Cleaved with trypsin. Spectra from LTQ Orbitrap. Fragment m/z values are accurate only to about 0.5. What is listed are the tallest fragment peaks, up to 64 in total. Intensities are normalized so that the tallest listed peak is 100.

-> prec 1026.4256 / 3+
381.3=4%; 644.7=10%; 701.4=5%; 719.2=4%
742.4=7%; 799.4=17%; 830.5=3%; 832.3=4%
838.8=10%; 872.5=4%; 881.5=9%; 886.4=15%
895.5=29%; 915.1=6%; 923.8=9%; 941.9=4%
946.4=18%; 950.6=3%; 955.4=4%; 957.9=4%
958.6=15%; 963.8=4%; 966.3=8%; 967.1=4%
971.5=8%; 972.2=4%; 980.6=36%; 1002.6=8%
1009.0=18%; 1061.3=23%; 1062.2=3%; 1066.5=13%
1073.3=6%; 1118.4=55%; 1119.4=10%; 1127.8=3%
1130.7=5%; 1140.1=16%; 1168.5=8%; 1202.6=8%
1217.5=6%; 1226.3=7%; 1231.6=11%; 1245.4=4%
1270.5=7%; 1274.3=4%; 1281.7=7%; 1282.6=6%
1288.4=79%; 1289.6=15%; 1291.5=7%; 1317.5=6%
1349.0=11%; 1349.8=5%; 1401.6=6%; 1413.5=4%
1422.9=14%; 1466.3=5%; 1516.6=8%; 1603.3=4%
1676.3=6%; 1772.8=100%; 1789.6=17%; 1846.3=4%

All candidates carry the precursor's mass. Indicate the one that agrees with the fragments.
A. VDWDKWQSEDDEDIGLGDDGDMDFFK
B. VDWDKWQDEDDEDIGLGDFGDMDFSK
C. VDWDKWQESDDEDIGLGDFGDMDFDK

The answer is B. Matched b and y ions stand at 9 for A, 36 for B and 9 for C.

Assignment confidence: 0.99
Peaks accounted for: 381.3 (y3), 701.4 (y13++), 742.4 (y6), 799.4 (y7), 830.5 (b6), 838.8 (b13++), 886.4 (b14-H2O++), 895.5 (b14++), 923.8 (b15++), 946.4 (y8), 958.6 (b7), 971.5 (b16-H2O++), 980.6 (b16++), 1009.0 (b17++), 1061.3 (y9), 1062.2 (y9 M+1), 1066.5 (b18++), 1073.3 (b8), 1118.4 (y10), 1119.4 (y10 M+1), 1140.1 (b19++), 1168.5 (b20++), 1202.6 (b9), 1226.3 (b21++), 1231.6 (y11), 1270.5 (y12-H2O), 1281.7 (y22++), 1288.4 (y12), 1289.6 (y12 M+1), 1291.5 (b22++), 1317.5 (b10), 1349.0 (b23++), 1401.6 (y13), 1413.5 (b24-H2O++), 1422.9 (b24++), 1466.3 (b25++), 1516.6 (y14), 1789.6 (b14)